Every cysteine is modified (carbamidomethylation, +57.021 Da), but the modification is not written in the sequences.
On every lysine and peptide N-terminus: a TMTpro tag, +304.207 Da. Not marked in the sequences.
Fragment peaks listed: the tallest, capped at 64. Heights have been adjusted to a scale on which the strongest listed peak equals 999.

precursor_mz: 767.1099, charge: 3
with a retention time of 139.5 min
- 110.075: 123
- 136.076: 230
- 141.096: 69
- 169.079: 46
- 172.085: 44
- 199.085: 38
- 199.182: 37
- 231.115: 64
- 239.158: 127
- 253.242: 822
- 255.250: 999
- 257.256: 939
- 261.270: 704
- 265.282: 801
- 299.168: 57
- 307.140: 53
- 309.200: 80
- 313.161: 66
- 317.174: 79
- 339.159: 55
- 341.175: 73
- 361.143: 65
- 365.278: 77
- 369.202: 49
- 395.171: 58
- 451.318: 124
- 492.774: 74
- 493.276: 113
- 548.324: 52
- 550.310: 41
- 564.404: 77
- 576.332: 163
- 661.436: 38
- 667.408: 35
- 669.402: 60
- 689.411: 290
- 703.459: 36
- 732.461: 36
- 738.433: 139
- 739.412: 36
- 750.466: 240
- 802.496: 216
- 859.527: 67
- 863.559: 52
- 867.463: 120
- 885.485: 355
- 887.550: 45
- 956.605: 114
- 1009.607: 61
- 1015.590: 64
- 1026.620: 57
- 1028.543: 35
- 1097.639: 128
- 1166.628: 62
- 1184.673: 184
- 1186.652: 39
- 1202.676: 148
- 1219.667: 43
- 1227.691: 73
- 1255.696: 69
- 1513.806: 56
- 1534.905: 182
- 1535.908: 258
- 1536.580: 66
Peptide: AEAILGQNTAYLGELK
Confidence in the match: high, 99%
Calculated monoisotopic mass: 2298.3080 Da | Precursor mass error: -0.1 ppm | Matched intensity: 22% | Bonds covered: 10 of 15 | Observed mass: 2298.308 Da | Specificity: one end was not made by the enzyme
Assigned peaks: imm(Y) (136.076); y(1) (451.318); y(2) (564.404); b(3) (576.332); b(4) (689.411); y(4)-H2O (732.461); y(4) (750.466); b(5) (802.496); b(6) (859.527); y(5) (863.559); y(6)-NH3 (1009.607); y(6) (1026.620); y(7) (1097.639); b(9)-H2O (1184.673); b(9) (1202.676); b(10)-H2O (1255.696)

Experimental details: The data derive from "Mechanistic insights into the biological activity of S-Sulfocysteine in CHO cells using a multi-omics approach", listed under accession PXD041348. Taxon: Cricetulus griseus. Sample conditions: run type: fraction series; strain: CHO-K1 GS; material: cells; extract: tryptic peptides, high pH reversed-phase fraction; fraction: fraction 3. The protease used was trypsin. Instrument used: timsTOF Pro.